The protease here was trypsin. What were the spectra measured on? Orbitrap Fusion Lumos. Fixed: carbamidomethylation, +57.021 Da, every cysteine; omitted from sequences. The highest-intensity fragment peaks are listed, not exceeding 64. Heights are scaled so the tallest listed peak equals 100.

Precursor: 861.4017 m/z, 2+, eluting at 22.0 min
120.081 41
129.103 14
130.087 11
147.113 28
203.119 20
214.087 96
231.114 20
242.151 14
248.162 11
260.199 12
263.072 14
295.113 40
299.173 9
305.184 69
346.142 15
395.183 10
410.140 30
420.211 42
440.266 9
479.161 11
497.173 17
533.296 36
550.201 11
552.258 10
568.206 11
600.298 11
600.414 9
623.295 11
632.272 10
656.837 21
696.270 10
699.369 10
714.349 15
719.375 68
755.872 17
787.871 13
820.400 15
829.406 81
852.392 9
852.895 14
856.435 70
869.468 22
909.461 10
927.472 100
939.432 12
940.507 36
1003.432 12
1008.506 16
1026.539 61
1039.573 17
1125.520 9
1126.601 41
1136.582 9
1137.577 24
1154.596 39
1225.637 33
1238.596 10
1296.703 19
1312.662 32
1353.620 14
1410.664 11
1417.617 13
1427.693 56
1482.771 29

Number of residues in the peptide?
15 residues.

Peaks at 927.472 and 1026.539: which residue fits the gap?
The step is 99.067; valine (V) has residue mass 99.068 and matches it.

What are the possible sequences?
{"FM[+15.9949]DSAQVAHWLDGTK": "99%"}

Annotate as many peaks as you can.
immonium F 120.081, y1-H2O 129.103, y1-NH3 130.087, y1 147.113, b2-CH4SO 231.114, y2 248.162, int. M[+15.9949]D 263.072, b2 295.113, int. AQV 299.173, y3 305.184, b3-CH4SO 346.142, int. AHW 395.183, b3 410.140, y4 420.211, b4-H2O 479.161, b4 497.173, y5 533.296, b5-H2O 550.201, int. HWLD 552.258, b5 568.206, b6-CH4SO 632.272, y12++ 656.837, b6 696.270, y13++ 714.349, y6 719.375, y14-CH4SO++ 755.872, y14++ 787.871, parent-CH4SO++ 829.406, parent-H2O++ 852.392, parent-NH3++ 852.895, y7 856.435, y8-H2O 909.461, y8 927.472, b9-CH4SO 939.432, b9 1003.432, y9 1026.539, b10-CH4SO 1125.520, y10-H2O 1136.582, y10-NH3 1137.577, y10 1154.596, y11 1225.637, b11-CH4SO 1238.596, y12 1312.662, b12-CH4SO 1353.620, y13-NH3 1410.664, b12 1417.617, y13 1427.693

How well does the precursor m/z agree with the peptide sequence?
By calculation the m/z is 861.4012, which means an error of +0.5 ppm.